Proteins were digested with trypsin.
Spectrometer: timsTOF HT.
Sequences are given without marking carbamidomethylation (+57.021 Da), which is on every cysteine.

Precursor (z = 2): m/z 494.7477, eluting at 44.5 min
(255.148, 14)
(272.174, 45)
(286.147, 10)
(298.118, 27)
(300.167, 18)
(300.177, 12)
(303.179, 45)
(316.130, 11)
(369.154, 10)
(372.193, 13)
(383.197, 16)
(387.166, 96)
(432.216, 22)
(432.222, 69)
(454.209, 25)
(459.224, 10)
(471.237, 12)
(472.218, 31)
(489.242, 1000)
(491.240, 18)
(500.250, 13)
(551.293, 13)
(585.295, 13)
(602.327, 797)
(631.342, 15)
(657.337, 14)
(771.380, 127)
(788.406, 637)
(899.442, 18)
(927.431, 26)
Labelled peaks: 286.15 -> y3-NH3, 298.12 -> int(EW-H2O), 303.18 -> y3, 316.13 -> int(EW), 369.15 -> b3-H2O, 387.17 -> b3, 432.22 -> y4, 459.22 -> y8++, 471.24 -> y5-H2O, 472.22 -> y5-NH3, 489.24 -> y5, 500.25 -> b4, 585.30 -> y6-NH3, 602.33 -> y6, 771.38 -> y7-NH3, 788.41 -> y7, 899.44 -> y8-H2O
Likeliest peptide: AEWLGEGAR, 0.99
Precursor error: +3.5 ppm | Intensity explained: 92% | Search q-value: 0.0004 | From protein: Uncharacterized protein (A0A6M4B7C4) | Observed mass: 987.481 Da | Order taken from the database: G7-R9